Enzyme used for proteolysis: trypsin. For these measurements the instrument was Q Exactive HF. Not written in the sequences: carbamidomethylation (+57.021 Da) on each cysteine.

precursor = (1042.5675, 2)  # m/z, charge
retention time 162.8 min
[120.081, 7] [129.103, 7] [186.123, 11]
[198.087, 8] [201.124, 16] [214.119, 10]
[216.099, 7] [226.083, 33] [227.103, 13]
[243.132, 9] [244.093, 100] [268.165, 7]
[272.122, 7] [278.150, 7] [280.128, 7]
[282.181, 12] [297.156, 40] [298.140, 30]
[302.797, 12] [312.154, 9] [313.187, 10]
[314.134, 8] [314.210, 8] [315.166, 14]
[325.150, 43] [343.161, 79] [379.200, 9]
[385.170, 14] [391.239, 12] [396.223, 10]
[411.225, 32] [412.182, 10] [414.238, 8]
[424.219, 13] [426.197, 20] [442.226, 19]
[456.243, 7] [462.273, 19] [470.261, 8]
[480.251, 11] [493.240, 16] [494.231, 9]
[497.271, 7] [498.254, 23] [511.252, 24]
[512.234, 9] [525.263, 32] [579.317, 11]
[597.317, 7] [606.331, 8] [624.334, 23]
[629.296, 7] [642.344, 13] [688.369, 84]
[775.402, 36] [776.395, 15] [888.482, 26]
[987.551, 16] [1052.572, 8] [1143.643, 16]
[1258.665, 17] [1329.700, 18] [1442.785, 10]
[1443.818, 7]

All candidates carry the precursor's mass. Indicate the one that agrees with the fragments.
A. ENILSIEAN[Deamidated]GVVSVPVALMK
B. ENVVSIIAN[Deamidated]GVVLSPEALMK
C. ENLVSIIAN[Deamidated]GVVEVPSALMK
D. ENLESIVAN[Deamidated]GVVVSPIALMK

The answer is ENVVSIIAN[Deamidated]GVVLSPEALMK, option B. Totals of matched b and y ions: 5 for A, 15 for B, 5 for C and 4 for D.

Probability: 0.99
Assigned peaks: 278.150 [y2], 391.239 [y3], 462.273 [y4], 688.369 [y6], 775.402 [y7], 888.482 [y8], 987.551 [y9], 1143.643 [y11], 1258.665 [y12], 1329.700 [y13], 1442.785 [y14], 244.093 [b2], 343.161 [b3], 442.226 [b4], 642.344 [b6], 129.103 [y1-H2O], 226.083 [b2-H2O], 325.150 [b3-H2O], 424.219 [b4-H2O], 511.252 [b5-H2O], 512.234 [b5-NH3], 624.334 [b6-H2O], 216.099 [a2], 315.166 [a3], 186.123 [internal-NV-CO], 201.124 [internal-SI], 214.119 [internal-NV], 227.103 [internal-PE], 272.122 [internal-N[Deamidated]GV], 280.128 [internal-PEA-H2O], 298.140 [internal-PEA], 313.187 [internal-NVV], 314.134 [internal-SPE], 385.170 [internal-SPEA], 411.225 [internal-PEAL]